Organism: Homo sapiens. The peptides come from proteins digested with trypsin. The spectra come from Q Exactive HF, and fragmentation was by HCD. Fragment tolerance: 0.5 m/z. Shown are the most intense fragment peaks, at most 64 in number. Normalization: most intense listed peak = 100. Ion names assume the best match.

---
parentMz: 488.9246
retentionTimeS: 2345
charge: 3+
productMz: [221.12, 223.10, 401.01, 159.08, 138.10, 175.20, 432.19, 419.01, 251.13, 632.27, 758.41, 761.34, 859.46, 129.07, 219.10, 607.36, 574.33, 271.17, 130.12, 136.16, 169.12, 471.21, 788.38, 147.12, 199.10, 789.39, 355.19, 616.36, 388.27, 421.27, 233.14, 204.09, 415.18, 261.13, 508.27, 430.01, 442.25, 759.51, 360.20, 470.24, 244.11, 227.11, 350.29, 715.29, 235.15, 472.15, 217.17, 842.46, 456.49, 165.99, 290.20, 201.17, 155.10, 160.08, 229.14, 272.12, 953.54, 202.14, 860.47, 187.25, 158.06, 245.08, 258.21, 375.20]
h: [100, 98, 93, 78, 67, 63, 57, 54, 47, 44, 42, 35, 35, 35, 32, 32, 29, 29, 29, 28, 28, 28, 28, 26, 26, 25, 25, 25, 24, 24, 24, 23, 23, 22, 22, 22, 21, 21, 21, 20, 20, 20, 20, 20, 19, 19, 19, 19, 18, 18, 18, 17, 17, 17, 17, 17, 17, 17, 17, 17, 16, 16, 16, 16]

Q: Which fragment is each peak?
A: 158.06 [y1-NH3], 175.20 [y1], 219.10 [b4++], 223.10 [a2], 233.14 [b2-H2O], 251.13 [b2], 350.29 [b3], 415.18 [y3-NH3], 430.01 [y7++], 432.19 [y3], 508.27 [b5], 607.36 [b6], 632.27 [y5], 761.34 [y6]

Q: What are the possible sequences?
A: LHVSAVPESLPC[Carbamidomethyl]R
Confidence: 99%

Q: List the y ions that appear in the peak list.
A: y1, y3, y5, y6 and y7.